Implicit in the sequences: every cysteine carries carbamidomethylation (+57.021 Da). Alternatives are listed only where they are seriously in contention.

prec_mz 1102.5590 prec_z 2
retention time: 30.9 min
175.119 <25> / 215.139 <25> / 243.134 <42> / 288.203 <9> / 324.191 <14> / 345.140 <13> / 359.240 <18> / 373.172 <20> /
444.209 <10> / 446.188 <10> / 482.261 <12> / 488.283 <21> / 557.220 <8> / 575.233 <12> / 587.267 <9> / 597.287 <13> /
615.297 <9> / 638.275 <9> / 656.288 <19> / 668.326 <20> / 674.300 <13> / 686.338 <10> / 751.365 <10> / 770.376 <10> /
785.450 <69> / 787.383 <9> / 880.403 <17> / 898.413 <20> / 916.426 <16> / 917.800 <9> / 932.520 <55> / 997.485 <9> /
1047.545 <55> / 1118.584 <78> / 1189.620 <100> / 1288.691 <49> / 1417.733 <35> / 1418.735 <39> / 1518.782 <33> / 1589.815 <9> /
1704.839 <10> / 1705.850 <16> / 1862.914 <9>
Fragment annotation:
175.12	y1
288.20	y2
359.24	y3
488.28	y4
785.45	y7
932.52	y8
1047.55	y9
1118.58	y10
1189.62	y11
1288.69	y12
1417.73	y13
1518.78	y14
1589.82	y15
1704.84	y16
1862.91	y18
243.13	b2
615.30	b6
686.34	b7
787.38	b8
916.43	b9
324.19	b3-H2O
482.26	b5-H2O
597.29	b6-H2O
668.33	b7-H2O
898.41	b9-H2O
997.49	b10-H2O
215.14	a2
345.14	internal GTDA
373.17	internal VGTD
1418.74	y13+i
1705.85	y16+i
Proposed sequence: ELVGTDATEVAADFPTVEALR
Assignment confidence: 99%
Mods: none
Backbone bonds with an ion: 16 of 20
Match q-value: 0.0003
Precursor neutral mass: 2203.103 Da

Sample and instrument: Digestion enzyme: trypsin. These spectra were measured on Orbitrap Astral.